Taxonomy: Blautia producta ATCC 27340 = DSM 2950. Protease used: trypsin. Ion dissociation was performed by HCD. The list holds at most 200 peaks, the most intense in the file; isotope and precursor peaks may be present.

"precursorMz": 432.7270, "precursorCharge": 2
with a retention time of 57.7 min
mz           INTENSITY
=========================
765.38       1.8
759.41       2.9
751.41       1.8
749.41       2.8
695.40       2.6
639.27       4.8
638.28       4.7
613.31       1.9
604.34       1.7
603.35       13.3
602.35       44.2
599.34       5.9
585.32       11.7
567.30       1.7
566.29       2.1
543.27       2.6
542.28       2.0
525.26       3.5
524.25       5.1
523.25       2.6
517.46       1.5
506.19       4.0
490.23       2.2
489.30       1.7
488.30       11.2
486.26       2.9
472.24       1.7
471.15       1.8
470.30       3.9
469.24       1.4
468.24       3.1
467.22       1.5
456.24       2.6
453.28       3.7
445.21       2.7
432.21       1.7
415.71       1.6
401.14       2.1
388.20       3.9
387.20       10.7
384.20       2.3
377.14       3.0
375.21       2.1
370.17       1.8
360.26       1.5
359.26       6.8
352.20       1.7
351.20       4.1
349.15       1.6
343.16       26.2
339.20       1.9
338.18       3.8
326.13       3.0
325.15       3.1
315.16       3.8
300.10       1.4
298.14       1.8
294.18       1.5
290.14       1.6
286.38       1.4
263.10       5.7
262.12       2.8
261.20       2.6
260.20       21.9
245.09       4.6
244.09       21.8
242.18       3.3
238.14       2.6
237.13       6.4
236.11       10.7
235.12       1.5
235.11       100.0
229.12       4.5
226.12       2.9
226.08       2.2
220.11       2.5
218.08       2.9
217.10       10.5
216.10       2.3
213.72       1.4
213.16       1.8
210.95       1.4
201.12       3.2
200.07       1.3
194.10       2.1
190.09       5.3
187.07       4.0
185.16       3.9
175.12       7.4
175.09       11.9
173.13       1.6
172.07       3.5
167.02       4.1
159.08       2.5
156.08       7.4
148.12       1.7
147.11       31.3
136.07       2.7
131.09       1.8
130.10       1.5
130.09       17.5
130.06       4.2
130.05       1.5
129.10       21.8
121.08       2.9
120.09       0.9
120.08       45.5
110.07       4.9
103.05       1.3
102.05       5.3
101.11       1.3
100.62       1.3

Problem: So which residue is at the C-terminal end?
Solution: Lysine [K].

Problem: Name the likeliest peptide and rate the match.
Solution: DFNEVIK, probability 99%

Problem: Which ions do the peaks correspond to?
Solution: 102.05 = imm. E | 120.08 = imm. F | 121.08 = imm. F isotope | 129.10 = y1-H2O | 130.09 = y1-NH3 | 131.09 = y1-NH3 isotope | 147.11 = y1 | 148.12 = y1 isotope | 185.16 = internal-VI-CO | 201.12 = internal-EV-CO | 213.16 = internal-VI | 216.10 = internal-NE-CO | 226.08 = internal-NE-H2O | 229.12 = internal-EV | 235.11 = a2 | 236.11 = a2 isotope | 242.18 = y2-H2O | 244.09 = internal-NE | 245.09 = internal-NE isotope | 260.20 = y2 | 261.20 = y2 isotope | 262.12 = internal-FN | 263.10 = b2 | 325.15 = internal-NEV-H2O | 343.16 = internal-NEV | 349.15 = a3 | 359.26 = y3 | 360.26 = y3 isotope | 375.21 = y6++ | 377.14 = b3 | 456.24 = internal-NEVI | 470.30 = y4-H2O | 488.30 = y4 | 490.23 = internal-FNEV | 506.19 = b4 | 585.32 = y5-NH3 | 602.35 = y5 | 603.35 = y5 isotope | 749.41 = y6